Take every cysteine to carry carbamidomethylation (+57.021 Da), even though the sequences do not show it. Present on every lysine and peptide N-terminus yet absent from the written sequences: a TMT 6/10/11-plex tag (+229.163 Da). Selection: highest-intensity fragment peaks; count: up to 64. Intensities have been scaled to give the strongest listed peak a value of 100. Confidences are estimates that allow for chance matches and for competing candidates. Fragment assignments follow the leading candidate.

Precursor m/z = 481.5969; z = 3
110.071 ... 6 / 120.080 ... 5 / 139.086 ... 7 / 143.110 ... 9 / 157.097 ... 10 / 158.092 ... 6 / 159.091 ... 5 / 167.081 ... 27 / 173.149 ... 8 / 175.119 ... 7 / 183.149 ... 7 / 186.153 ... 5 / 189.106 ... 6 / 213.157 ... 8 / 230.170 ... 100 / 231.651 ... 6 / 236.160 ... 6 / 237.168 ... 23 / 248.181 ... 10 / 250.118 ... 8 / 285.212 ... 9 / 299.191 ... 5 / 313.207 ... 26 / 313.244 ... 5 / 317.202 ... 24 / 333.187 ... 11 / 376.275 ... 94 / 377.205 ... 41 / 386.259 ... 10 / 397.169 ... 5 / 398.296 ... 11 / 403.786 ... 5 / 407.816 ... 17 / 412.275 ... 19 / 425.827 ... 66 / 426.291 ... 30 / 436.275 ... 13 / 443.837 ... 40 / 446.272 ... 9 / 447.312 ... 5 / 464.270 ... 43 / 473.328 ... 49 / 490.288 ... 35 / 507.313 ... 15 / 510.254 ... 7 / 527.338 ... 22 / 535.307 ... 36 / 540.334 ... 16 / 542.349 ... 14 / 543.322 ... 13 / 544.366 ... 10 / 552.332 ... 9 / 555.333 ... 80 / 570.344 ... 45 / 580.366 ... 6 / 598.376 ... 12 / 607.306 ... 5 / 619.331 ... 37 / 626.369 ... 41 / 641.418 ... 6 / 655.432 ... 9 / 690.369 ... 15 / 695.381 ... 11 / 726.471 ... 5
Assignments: y1 +K (376.275); y2 +P (473.328); y2^2+ (237.168); b1 +M(ox) (377.205); b4 +ALE (690.369); y4-H3PO4 (655.432); b4-CH4SO (626.369); tag ion (230.170)
Leading candidate: M(ox)ALET(ph)VPK
Confidence in the match: fairly confident
Other contenders: none
PTMs: oxidation on M1 and phosphorylation on T5
Elemental formula: C55[13C]8H110N11[15N]2O20PS
Monoisotopic mass: 1441.7657 Da
Precursor error: +2.2 ppm
Explained intensity: 30%
Bonds covered: 4 of 7
From protein: Transcription elongation factor SPT4 (SUPT4H1, P63272)
Location: 1-8
Taxon: Homo sapiens
Measured neutral mass: 1441.769 Da

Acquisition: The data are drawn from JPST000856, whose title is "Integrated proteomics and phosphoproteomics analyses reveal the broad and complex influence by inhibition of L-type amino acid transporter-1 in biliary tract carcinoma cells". Biological source: Homo sapiens. The proteins underwent trypsin digestion. The experiment used Q Exactive as its mass spectrometer.